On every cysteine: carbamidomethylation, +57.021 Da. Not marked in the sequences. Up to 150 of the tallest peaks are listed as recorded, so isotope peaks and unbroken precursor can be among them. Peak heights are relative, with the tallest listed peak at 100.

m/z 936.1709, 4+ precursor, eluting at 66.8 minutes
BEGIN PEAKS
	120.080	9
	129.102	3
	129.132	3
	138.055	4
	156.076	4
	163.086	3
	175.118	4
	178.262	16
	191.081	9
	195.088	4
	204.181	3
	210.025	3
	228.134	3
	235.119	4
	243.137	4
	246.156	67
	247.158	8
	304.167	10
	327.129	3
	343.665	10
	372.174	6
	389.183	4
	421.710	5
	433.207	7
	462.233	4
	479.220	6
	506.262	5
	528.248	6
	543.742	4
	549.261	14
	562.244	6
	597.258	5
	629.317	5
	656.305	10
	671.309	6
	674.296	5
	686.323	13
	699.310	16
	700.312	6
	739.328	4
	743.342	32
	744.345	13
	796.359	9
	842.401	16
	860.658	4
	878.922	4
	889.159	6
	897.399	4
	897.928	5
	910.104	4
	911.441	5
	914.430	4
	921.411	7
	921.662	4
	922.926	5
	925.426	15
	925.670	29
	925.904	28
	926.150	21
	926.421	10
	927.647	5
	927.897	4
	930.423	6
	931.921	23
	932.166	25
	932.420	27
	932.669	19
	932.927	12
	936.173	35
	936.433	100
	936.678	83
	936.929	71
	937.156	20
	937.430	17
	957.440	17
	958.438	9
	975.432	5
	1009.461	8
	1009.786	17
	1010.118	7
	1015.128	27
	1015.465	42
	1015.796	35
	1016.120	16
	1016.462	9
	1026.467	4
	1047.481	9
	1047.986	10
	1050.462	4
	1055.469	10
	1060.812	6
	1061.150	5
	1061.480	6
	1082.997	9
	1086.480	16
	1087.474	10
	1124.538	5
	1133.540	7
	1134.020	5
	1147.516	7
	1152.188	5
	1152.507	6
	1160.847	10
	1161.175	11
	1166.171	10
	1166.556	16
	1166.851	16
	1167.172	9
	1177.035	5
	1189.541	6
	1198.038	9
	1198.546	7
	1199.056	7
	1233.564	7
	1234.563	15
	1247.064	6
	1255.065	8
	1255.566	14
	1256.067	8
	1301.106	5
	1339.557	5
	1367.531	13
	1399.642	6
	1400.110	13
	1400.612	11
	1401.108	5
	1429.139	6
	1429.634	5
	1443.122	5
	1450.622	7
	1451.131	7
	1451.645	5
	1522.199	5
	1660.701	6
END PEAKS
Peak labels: 175.118 (y1 +R); 246.156 (y2 +A); 462.233 (y4 +TD); 549.261 (y5 +S); 686.323 (y6 +H); 343.665 (y6(2+)); 743.342 (y7 +G); 372.174 (y7(2+)); 842.401 (y8 +V); 421.710 (y8(2+)); 957.440 (y9 +D); 479.220 (y9(2+)); 1086.480 (y10 +E); 543.742 (y10(2+)); 1233.564 (y11 +F); 674.296 (y12(2+) +N); 1522.199 (y29(2+)); 1015.128 (y29(3+)); 1060.812 (y30(3+) +H); 191.081 (b1 +[Carbamyl]-F); 304.167 (b2 +L); 433.207 (b3 +E); 562.244 (b4 +E); 699.310 (b5 +H); 796.359 (b6 +P); 1047.481 (b19(2+)); 1082.997 (b20(2+) +A); 1133.540 (b21(2+) +T); 1198.038 (b22(2+) +E); 1255.065 (b23(2+) +N); 1450.622 (b26(2+) +FED); 1166.171 (b32(3+)); 1124.538 (b21-18(2+)); 1189.541 (b22-17(2+)); 163.086 (a1); 931.921 (precursor-17(4+)); 936.173 (precursor(4+)); 195.088 (int GH); 235.119 (int HP); 120.080 (imm(F)); 247.158 (y2 isotope); 700.312 (b5 isotope); 744.345 (y7 isotope); 932.166 (precursor-17(4+) isotope); 932.420 (precursor-17(4+) 2nd isotope); 932.669 (precursor-17(4+) 3rd isotope); 958.438 (y9 isotope); 1015.465 (y29(3+) isotope); 1015.796 (y29(3+) 2nd isotope); 1047.986 (b19(2+) isotope); 1061.150 (y30(3+) isotope); 1061.480 (y30(3+) 2nd isotope); 1087.474 (y10 isotope); 1198.546 (b22(2+) isotope); 1199.056 (b22(2+) 2nd isotope); 1255.566 (b23(2+) isotope); 1256.067 (b23(2+) 2nd isotope); 1451.131 (b26(2+) isotope)
Leading candidate: [Carbamyl]-FLEEHPGGEEVLREQAGGDATENFEDVGHSTDAR
Conf.: 0.90
Modifications: carbamylation on the N-terminus; Chemical formula: C156H233N47O61; Calculated monoisotopic mass: 3740.6575 Da; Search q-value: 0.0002; Protein match: Cytochrome b5 (Cyb5a, P56395); Position in protein: 40-73; Order not fixed by the main ion series: G7-D19, T31-D32

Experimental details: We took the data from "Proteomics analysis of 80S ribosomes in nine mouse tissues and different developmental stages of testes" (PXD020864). The analysed material came from Mus musculus. 80S monosomes isolated; proteins extracted in urea buffer, trypsin digested, desalted on tC18 Sep-Pak; nanoLC (Easy-nLC 1200, PepMap C18 trap and 25 cm analytical column) coupled to Orbitrap Fusion Lumos. Experimental condition: material: kidney; time: adult; extract: 80S ribosome (monosome) proteins. Proteins were proteolysed with trypsin. Acquired on Orbitrap Fusion Lumos with HCD.